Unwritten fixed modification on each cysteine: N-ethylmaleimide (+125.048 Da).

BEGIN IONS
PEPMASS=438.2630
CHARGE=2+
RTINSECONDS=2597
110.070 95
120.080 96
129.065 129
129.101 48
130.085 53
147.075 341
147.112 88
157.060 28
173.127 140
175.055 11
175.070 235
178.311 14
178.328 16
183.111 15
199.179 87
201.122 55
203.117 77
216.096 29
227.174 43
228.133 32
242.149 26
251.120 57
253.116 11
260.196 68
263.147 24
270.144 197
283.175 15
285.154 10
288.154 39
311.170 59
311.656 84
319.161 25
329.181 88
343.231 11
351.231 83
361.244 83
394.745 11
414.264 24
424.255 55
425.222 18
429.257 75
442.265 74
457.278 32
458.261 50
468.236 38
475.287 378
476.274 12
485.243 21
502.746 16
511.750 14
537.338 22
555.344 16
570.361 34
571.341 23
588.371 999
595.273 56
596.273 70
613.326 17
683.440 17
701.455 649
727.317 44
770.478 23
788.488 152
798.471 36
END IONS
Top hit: SSIINTLK
Reliability: likely
Alternative assignments: SSLINTLK [long shot]
I/L variants: identical fragment masses.
Fragment matches, assuming the first: 147.112 = y1, 260.196 = y2, 361.244 = y3, 475.287 = y4, 588.371 = y5, 701.455 = y6, 351.231 = y6^2+, 788.488 = y7, 394.745 = y7^2+, 175.070 = b2, 288.154 = b3, 129.101 = y1-H2O, 130.085 = y1-NH3, 343.231 = y3-H2O, 457.278 = y4-H2O, 458.261 = y4-NH3, 570.361 = y5-H2O, 571.341 = y5-NH3, 683.440 = y6-H2O, 770.478 = y7-H2O, 157.060 = b2-H2O, 270.144 = b3-H2O, 147.075 = a2, 429.257 = parent-H2O^2+, 173.127 = int(SI-CO), 183.111 = int(SI-H2O), 199.179 = int(II-CO), 201.122 = int(SI), 216.096 = int(NT), 227.174 = int(II), 228.133 = int(IN), 311.170 = int(INT-H2O), 329.181 = int(INT), 442.265 = int(IINT)

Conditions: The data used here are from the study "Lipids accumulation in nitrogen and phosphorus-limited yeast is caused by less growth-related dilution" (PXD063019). Organisms in this study: Yarrowia lipolytica and Rhodotorula toruloides. Recorded for this sample: strain: IFO0880; material: cells; method: label-free data-dependent acquisition, Orbitrap Fusion Lumos. Protein cleavage by trypsin. Frag. method: HCD.